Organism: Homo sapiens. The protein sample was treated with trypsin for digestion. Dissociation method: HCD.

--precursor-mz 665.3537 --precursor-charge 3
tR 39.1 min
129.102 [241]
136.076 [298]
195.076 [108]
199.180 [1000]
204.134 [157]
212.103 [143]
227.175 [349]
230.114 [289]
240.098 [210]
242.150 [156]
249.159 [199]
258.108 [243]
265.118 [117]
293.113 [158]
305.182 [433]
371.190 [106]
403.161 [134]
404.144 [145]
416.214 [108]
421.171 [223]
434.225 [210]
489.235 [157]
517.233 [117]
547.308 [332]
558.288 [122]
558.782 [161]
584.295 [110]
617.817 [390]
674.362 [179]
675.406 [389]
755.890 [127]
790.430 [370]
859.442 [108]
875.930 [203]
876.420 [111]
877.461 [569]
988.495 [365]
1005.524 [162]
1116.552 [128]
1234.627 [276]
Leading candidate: ILQEYITQQSN[Deamidated]KLETGK (very strong, 99%)
Modifications: deamidation on N11; Bonds covered: 12 of 16; From protein: AP-1 complex subunit mu-2 (AP1M2, Q9Y6Q5); Observed mass: 1993.039 Da; Order not fixed by the main ion series: Q3-E4, T7-Q8, G16-K17
Fragment assignments: 204.13 y2 +GK | 305.18 y3 +T | 434.23 y4 +E | 547.31 y5 +L | 675.41 y6 +K | 790.43 y7 +N[Deamidated] | 877.46 y8 +S | 1005.52 y9 +Q | 1234.63 y11 +TQ | 617.82 y11++ | 674.36 y12++ +I | 755.89 y13++ +Y | 227.18 b2 +IL | 129.10 y1-H2O | 416.21 y4-H2O | 988.50 y9-NH3 | 1116.55 y10-NH3 | 558.29 y10-H2O++ | 558.78 y10-NH3++ | 875.93 y15-NH3++ | 199.18 a2 | 212.10 internal TQ-H2O | 230.11 internal TQ | 240.10 internal QE-H2O | 242.15 internal LQ | 258.11 internal QE | 265.12 internal EY-CO | 293.11 internal EY | 371.19 internal LQE | 403.16 internal QEY-H2O | 421.17 internal QEY | 136.08 imm Y